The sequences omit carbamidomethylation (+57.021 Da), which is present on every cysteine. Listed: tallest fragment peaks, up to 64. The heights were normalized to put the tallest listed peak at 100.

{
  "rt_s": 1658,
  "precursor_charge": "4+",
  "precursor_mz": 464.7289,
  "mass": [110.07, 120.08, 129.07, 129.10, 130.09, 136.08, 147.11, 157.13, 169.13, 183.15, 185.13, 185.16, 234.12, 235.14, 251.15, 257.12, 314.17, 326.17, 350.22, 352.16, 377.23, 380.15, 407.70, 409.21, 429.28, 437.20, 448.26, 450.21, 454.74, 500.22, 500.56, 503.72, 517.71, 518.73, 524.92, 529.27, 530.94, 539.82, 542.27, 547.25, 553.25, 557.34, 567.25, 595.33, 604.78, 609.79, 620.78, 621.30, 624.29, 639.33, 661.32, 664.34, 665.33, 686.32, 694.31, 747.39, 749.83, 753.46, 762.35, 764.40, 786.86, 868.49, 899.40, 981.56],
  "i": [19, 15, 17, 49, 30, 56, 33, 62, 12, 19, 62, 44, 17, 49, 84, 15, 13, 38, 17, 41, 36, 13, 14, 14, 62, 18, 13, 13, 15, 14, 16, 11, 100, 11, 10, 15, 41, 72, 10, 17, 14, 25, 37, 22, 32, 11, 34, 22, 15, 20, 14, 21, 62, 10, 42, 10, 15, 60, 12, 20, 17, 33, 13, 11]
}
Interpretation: VIAGQFFGHHHTDSFR (probable, 90%)
Elemental formula: C85H118N26O22; Mass error: -2.6 ppm; Matched intensity: 14%; Cleavages seen: 7 of 15; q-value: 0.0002; Protein's organism: Homo sapiens
Fragment annotation:
110.07: imm(H)
120.08: imm(F)
185.16: a2
409.21: y3
450.21: y7(2+)
547.25: y9(2+)
620.78: y10(2+)
694.31: y11(2+)
749.83: y12-17(2+)
762.35: y6
786.86: y13(2+)
899.40: y7

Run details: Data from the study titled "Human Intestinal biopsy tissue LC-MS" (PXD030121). The sample derives from Homo sapiens. Sample details: material: colon biopsy tissue; clinical group: severe ulcerative colitis; treatment: none (no infliximab history). The protease here was trypsin. Peptides were fragmented with HCD and the spectra were recorded on Orbitrap Exploris 480.